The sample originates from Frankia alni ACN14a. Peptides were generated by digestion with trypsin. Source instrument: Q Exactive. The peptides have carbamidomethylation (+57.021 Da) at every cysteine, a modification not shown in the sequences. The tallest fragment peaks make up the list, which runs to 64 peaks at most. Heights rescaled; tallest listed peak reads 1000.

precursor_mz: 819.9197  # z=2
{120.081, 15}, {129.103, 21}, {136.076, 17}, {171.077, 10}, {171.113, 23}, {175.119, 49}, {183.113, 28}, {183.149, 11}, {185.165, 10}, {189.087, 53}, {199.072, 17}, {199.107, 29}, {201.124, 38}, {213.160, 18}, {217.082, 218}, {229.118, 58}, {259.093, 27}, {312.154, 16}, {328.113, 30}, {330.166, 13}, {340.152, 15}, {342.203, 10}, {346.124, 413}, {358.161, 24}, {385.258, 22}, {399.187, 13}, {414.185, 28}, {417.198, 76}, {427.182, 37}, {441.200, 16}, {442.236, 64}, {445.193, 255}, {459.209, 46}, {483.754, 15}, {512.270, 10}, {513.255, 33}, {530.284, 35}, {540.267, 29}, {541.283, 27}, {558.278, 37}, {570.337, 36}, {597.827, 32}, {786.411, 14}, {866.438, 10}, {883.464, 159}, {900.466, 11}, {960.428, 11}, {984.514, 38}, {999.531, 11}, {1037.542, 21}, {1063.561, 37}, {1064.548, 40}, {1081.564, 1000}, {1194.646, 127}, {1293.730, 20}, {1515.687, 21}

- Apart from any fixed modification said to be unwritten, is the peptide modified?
  The answer is no.

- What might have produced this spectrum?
  SEEVLPTPSEANPIR (almost certain)

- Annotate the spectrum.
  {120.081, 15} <n/a>, {129.103, 21} <n/a>, {136.076, 17} <n/a>, {171.077, 10} <n/a>, {171.113, 23} <int(PT-CO)>, {175.119, 49} <y1>, {183.113, 28} <n/a>, {183.149, 11} <n/a>, {185.165, 10} <int(VL-CO)>, {189.087, 53} <a2>, {199.072, 17} <b2-H2O>, {199.107, 29} <int(PT)>, {201.124, 38} <int(EV-CO)>, {213.160, 18} <int(VL)>, {217.082, 218} <b2>, {229.118, 58} <int(EV)>, {259.093, 27} <int(EE)>, {312.154, 16} <n/a>, {328.113, 30} <b3-H2O>, {330.166, 13} <n/a>, {340.152, 15} <int(EEV-H2O)>, {342.203, 10} <int(EVL)>, {346.124, 413} <b3>, {358.161, 24} <int(EEV)>, {385.258, 22} <y3>, {399.187, 13} <n/a>, {414.185, 28} <n/a>, {417.198, 76} <a4>, {427.182, 37} <b4-H2O>, {441.200, 16} <n/a>, {442.236, 64} <y8^2+>, {445.193, 255} <b4>, {459.209, 46} <n/a>, {483.754, 15} <y9-H2O^2+>, {512.270, 10} <n/a>, {513.255, 33} <n/a>, {530.284, 35} <a5>, {540.267, 29} <b5-H2O>, {541.283, 27} <y10^2+>, {558.278, 37} <b5>, {570.337, 36} <y5>, {597.827, 32} <y11^2+>, {786.411, 14} <y7>, {866.438, 10} <y8-NH3>, {883.464, 159} <y8>, {900.466, 11} <n/a>, {960.428, 11} <n/a>, {984.514, 38} <y9>, {999.531, 11} <n/a>, {1037.542, 21} <n/a>, {1063.561, 37} <y10-H2O>, {1064.548, 40} <n/a>, {1081.564, 1000} <y10>, {1194.646, 127} <y11>, {1293.730, 20} <n/a>, {1515.687, 21} <n/a>

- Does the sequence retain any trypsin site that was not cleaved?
  No.

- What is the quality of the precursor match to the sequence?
  Calculation gives m/z 819.9203, hence an error of -0.7 ppm.